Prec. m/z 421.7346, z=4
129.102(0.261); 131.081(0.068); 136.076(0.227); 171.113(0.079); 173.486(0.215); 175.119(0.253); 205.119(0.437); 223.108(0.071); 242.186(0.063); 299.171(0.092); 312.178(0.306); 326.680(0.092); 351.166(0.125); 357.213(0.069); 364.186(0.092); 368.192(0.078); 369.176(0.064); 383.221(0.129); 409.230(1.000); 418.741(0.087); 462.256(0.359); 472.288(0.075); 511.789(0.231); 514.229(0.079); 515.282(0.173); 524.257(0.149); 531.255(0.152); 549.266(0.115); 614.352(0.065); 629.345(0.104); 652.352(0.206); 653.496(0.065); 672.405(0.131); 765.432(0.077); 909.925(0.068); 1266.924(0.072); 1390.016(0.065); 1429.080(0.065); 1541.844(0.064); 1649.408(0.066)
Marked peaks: y_1 +R (175.119), y_2 +H (312.178), y_3 +P (409.230), y_3²⁺ (205.119), y_4 +D (524.257), y_5 +K (652.352), y_5²⁺ (326.680), y_6 +L (765.432), y_6²⁺ (383.221), y_7²⁺ +A (418.741), y_8²⁺ +S (462.256), y_9²⁺ +V (511.789), b_3 +QGL (299.171), b_5 +SY (549.266), b_4-H2O (368.192), b_4-NH3 (369.176), b_5-H2O (531.255), b_12-H2O²⁺ (629.345), internal GL (171.113), internal LK (242.186), internal LKD (357.213), internal LSY (364.186), Y immonium (136.076)
Call: QGLSYLVSALKDPHR
Probability: 0.99
Molecular formula: C75H122N22O22
Monoisotopic mass: 1682.9104 Da
Precursor mass error: -0.7 ppm
Matched intensity: 72%
Bond coverage: 11 of 14
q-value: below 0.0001
Protein match: Importin N-terminal domain-containing protein (CHLRE_01g034000v5, A0A2K3E702)
Protein positions: 406-420
Protein's organism: Chlamydomonas reinhardtii
Measured neutral mass: 1682.909 Da

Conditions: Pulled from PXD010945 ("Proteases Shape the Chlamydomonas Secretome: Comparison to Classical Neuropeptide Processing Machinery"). The sample is from Chlamydomonas reinhardtii. Recorded for this sample: material: soluble secretome of mating gametes; extract: SDS-PAGE gel slice, tryptic digest. Peptides were generated by digestion with trypsin. The measurements were made on Orbitrap Fusion.